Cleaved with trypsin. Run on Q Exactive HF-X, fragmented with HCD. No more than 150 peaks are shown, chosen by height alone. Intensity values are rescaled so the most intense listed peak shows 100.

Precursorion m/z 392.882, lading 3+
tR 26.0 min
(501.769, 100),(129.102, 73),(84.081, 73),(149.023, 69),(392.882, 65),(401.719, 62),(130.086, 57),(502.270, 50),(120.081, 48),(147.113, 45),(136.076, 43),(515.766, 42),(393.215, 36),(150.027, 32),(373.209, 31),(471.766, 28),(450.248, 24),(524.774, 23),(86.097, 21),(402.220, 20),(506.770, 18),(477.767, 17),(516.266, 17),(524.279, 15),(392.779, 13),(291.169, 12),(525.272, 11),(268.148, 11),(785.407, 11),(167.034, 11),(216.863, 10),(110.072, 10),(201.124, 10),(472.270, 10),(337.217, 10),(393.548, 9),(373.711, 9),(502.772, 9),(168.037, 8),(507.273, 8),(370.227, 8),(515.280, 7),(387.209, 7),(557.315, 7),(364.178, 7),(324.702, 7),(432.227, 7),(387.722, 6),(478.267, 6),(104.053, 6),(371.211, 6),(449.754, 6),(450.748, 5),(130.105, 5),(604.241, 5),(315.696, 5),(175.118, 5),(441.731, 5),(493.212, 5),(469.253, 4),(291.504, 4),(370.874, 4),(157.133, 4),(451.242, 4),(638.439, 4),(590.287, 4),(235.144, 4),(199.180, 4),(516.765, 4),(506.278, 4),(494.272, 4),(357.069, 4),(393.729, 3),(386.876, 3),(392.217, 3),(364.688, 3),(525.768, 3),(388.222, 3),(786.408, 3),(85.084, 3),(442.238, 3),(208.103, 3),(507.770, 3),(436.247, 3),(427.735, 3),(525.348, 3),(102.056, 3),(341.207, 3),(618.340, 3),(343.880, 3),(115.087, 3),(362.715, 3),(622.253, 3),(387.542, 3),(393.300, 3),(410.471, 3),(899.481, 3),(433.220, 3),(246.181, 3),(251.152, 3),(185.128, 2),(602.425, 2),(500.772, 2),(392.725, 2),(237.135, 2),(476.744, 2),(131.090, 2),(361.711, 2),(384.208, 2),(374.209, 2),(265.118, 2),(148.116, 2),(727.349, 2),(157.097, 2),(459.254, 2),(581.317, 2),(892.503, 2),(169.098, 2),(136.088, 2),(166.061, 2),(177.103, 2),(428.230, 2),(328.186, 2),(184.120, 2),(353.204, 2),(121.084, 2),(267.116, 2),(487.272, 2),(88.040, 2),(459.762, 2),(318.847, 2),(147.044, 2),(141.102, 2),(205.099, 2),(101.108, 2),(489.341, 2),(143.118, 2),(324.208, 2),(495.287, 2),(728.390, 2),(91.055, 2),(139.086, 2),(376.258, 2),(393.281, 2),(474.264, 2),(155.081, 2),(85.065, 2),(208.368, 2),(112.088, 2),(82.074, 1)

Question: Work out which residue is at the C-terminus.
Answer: Lysine, i.e. K.

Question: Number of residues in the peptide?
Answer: A total of 10 residues.

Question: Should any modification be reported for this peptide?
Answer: No, none to report.

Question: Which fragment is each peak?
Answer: 147.113 is y1 | 432.227 is y4 | 515.280 is y9(2+) | 205.099 is b2 | 315.696 is b5(2+) | 373.209 is b6(2+) | 401.719 is b7(2+) | 899.481 is b8 | 450.248 is b8(2+) | 515.766 is b9(2+) | 129.102 is y1-H2O | 130.086 is y1-NH3 | 208.103 is y4-NH3(2+) | 477.767 is y8-H2O(2+) | 506.278 is y9-H2O(2+) | 728.390 is b6-NH3 | 785.407 is b7-NH3 | 441.731 is b8-NH3(2+) | 177.103 is a2 | 386.876 is parent-H2O(3+) | 387.209 is parent-NH3(3+) | 392.882 is parent(3+) | 84.081 is Imm-K-NH3 | 86.097 is Imm-L/I | 88.040 is Imm-D | 101.108 is Imm-K | 104.053 is Imm-M | 112.088 is Imm-R-NH3 | 120.081 is Imm-F | 85.084 is Imm-K-NH3 iso1 | 121.084 is Imm-F iso1 | 130.105 is y1-H2O iso1 | 131.090 is y1-NH3 iso1 | 148.116 is y1 iso1 | 373.711 is b6(2+) iso1 | 387.542 is parent-NH3(3+) iso1 | 393.215 is parent(3+) iso1 | 393.548 is parent(3+) iso2 | 402.220 is b7(2+) iso1 | 450.748 is b8(2+) iso1 | 478.267 is y8-H2O(2+) iso1 | 516.266 is b9(2+) iso1 | 516.765 is b9(2+) iso2 | 786.408 is b7-NH3 iso1

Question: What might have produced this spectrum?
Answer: FGIRRDGPMK
Confidence: near certain
Not ruled out: -